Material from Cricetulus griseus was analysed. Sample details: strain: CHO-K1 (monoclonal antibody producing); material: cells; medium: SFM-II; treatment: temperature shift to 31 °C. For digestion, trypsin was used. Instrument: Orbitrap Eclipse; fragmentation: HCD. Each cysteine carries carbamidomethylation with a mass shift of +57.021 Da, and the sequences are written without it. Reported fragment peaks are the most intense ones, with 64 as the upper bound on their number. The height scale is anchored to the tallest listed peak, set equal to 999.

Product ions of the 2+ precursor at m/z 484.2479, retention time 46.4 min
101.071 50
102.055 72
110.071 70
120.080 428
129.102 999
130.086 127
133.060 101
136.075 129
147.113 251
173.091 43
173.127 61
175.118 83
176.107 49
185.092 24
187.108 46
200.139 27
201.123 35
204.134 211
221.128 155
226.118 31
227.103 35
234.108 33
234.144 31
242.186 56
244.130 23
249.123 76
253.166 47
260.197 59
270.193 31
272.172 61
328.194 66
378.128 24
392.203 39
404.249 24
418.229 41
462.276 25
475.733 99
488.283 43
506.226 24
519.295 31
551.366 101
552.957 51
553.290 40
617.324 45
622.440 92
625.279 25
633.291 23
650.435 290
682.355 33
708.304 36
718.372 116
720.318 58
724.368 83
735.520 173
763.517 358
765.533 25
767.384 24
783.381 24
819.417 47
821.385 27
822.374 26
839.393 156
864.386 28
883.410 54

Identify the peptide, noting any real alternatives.
KDFDMALK
Certainty: confident, 99%

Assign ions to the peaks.
120.080: imm(F), 129.102: y1-H2O, 130.086: y1-NH3, 147.113: y1, 226.118: b2-H2O, 227.103: b2-NH3, 242.186: y2-H2O, 244.130: b2, 260.197: y2, 378.128: int(DFD), 462.276: y4, 475.733: p-NH3++, 506.226: b4, 708.304: b6, 724.368: y6, 821.385: b7, 822.374: y7-NH3, 839.393: y7

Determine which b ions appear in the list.
b2, b4, b6 and b7.

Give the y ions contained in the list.
y1, y2, y4, y6 and y7.